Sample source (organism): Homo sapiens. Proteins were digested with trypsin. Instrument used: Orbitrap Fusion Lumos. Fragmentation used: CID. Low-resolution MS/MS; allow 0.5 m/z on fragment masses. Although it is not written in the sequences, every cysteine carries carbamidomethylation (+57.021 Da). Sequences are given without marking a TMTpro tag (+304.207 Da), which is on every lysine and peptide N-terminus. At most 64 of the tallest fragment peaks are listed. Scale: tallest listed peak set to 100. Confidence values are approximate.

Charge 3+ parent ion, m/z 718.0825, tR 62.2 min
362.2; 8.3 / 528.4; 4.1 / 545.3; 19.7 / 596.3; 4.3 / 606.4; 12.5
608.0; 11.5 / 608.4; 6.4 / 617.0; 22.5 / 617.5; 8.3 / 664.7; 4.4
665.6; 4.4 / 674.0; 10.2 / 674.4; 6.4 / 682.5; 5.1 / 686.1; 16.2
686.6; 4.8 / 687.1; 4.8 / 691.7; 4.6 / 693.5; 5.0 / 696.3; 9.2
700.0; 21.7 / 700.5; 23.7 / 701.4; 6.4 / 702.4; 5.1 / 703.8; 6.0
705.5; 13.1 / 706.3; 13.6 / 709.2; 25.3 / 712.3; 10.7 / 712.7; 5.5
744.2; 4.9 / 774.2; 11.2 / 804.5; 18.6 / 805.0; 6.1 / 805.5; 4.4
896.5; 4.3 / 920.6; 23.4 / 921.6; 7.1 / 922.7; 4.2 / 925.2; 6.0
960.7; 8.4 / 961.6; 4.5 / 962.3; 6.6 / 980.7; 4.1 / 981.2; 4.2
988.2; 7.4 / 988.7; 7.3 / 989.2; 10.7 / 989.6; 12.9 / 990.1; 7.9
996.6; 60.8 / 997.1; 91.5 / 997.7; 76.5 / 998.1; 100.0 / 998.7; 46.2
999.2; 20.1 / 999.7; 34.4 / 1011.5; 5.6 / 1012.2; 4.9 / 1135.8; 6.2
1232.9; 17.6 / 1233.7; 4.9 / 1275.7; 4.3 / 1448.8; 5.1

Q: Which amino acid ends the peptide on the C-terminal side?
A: R (arginine).

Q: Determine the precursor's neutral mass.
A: 2151.226 Da, which is the difference m/z − 1.00728 multiplied by 3.

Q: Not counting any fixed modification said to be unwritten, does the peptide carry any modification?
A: No.

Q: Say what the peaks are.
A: y5+ 545.3; y8+ +GTK 1135.8; y9+ +P 1232.9; y9++ 617.0; y10++ +N 674.0; y12++ +VT 774.2; b1+ +G 362.2; b3+ +MI 606.4; b4+ +V 705.5; b6+ +TN 920.6; b10++ 804.5; b14++ 989.6; y5-NH3+ 528.4; y6-NH3+ 960.7; y9-H2O++ 608.0; b14-H2O++ 980.7; p-H2O+++ 712.3; b6+ M+1 921.6; y6-NH3+ M+1 961.6

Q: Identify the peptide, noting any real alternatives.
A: GMIVTNPGTKPSSVR [99%]

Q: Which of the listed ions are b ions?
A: b1, b3, b4, b6, b10 and b14.

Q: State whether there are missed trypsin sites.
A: None present.